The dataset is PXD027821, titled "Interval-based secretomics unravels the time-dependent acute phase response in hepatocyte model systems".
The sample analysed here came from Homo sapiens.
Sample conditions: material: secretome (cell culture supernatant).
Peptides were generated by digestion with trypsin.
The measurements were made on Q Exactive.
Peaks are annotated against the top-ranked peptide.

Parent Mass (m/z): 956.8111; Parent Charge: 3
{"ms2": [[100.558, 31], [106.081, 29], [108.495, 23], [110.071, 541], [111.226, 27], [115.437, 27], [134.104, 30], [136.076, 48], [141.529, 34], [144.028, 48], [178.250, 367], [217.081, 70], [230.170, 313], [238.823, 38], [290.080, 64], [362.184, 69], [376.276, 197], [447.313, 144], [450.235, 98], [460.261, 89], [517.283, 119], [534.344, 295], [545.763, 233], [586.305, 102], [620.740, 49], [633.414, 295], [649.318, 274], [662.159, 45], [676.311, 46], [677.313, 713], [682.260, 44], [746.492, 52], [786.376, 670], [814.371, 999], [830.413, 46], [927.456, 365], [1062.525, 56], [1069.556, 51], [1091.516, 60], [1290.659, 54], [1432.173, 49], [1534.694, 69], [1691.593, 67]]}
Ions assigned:
376.276: y1 +K(tmt)
447.313: y2 +A
534.344: y3 +S
633.414: y4 +V
746.492: y5 +I
460.261: b2 +(tmt)-TE
517.283: b3 +G
677.313: b4 +C(cam)
814.371: b5 +H
927.456: b6 +I
545.763: b7++ +Y
1534.694: b11
649.318: a4
786.376: a5
217.081: internal SE
290.080: internal C(cam)E
110.071: immonium H
136.076: immonium Y
230.170: tag ion
Sequence: (tmt)-TEGC(cam)HIYLSEDALDC(cam)EIVSAK(tmt), probability 0.99
Chemical formula: C117[13C]8H200N28[15N]2O42S2 | Precursor mass error: +1.0 ppm | Share of listed intensity explained: 79% | Bond coverage: 12 of 20 | Source protein: Adenylyl cyclase-associated protein 2 (CAP2, P40123) | Precursor neutral mass: 2867.411 Da | Order taken from the database: T1-E2, L8-D11, A12-E16